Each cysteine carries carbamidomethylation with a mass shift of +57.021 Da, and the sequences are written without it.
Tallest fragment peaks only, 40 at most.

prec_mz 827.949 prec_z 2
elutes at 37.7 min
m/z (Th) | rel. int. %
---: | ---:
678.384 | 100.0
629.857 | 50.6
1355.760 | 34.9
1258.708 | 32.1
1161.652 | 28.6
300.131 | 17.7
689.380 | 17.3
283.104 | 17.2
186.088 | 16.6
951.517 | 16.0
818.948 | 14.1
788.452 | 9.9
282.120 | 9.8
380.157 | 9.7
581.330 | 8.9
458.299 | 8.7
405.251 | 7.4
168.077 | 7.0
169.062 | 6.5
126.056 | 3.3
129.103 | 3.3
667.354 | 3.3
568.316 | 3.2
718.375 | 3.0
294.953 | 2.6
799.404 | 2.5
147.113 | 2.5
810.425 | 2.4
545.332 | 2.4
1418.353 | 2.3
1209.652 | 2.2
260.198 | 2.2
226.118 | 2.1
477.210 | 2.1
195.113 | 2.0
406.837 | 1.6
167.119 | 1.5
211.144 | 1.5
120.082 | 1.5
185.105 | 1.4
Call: QGNPPPIYVGSSPTLK [0.99]
Modified residues: none; Elemental formula: C75H119N19O23; Monoisotopic mass: 1653.8726 Da; Explained intensity: 94%; Cleavages seen: 11 of 15; Protein's organism: Homo sapiens
Marked peaks: 129.103 is y1-H2O; 147.113 is y1; 167.119 is int PP-CO; 168.077 is b2-H2O; 169.062 is b2-NH3; 186.088 is b2; 195.113 is int PP; 211.144 is int PI; 260.198 is y2; 282.120 is b3-H2O; 283.104 is b3-NH3; 300.131 is b3; 380.157 is b4-NH3; 405.251 is int PPPI; 458.299 is y4; 477.210 is b5-NH3; 545.332 is y5; 568.316 is int PPPIY; 581.330 is y11++; 629.857 is y12++; 678.384 is y13++; 689.380 is y7; 788.452 is y8; 818.948 is precursor-H2O++; 951.517 is y9; 1161.652 is y11; 1258.708 is y12; 1355.760 is y13

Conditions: Organism of origin: Homo sapiens. Method used for fragmentation: HCD.